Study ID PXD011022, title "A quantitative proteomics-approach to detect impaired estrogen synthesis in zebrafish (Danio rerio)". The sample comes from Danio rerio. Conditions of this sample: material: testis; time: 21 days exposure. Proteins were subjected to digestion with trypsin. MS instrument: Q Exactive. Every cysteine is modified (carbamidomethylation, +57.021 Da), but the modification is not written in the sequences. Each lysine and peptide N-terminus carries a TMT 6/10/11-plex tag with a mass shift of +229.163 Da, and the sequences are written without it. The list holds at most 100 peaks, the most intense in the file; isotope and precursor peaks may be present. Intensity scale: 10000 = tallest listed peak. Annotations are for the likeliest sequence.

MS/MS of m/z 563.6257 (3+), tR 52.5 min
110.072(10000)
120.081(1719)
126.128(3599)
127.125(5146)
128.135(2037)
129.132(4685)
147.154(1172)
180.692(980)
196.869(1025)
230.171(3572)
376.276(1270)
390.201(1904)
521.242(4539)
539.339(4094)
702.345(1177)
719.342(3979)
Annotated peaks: 376.276 y1, 539.339 y2, 390.201 b1, 521.242 b2, 719.342 b4, 110.072 immonium H, 120.081 immonium F, 230.171 whole tag, 126.128 reporter ion, 127.125 reporter ion, 128.135 reporter ion, 129.132 reporter ion
Sequences that fit:
1. CMPTFHFYK (confidence 0.99)
Calculated monoisotopic mass: 1687.8620 Da; Precursor mass error: -4.0 ppm; Measured neutral mass: 1687.855 Da